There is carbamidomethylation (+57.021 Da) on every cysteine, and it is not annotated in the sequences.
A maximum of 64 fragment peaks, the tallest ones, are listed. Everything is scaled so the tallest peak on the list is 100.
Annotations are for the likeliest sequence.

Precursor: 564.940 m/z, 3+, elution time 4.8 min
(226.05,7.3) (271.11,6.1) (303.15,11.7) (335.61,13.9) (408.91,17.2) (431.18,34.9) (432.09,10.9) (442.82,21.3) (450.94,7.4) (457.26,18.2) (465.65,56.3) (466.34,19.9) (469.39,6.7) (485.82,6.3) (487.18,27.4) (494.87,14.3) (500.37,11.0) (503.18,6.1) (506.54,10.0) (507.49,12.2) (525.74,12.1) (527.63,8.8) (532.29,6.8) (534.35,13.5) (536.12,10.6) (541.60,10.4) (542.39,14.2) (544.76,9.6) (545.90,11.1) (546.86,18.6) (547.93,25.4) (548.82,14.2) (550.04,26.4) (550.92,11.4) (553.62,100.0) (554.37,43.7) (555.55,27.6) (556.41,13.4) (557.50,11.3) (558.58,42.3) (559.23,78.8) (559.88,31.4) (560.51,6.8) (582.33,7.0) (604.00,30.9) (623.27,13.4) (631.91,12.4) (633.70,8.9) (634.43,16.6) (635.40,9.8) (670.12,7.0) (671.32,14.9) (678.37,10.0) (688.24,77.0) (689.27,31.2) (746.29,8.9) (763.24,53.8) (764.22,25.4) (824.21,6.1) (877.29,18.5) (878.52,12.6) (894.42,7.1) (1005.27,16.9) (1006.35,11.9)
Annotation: 271.11 -> b2 | 303.15 -> y2 | 408.91 -> y6^2 | 431.18 -> y3 | 432.09 -> y3+i | 465.65 -> y7^2 | 487.18 -> b4 | 503.18 -> b8^2 | 559.23 -> parent-H2O^3 | 604.00 -> y9^2 | 631.91 -> b10^2 | 688.24 -> y5 | 689.27 -> y5+i | 763.24 -> b6 | 764.22 -> b6+i | 877.29 -> b7
Best match: NRSEFENKQEQQR
Certainty: confident
Could also be: n/a
Formula: C68H109N25O26 | Share of listed intensity explained: 39% | Bonds covered: 7 of 12 | Neutral mass: 1691.798 Da | Residues the ladder does not order: N1-R2, S3-E4, F5-E6, Q9-E10, Q12-R13

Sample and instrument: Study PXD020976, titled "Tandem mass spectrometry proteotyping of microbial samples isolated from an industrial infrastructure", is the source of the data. Proteolysis: trypsin. These spectra were measured on LTQ Orbitrap. Fragments were measured at unit resolution, so match them within 0.5 m/z.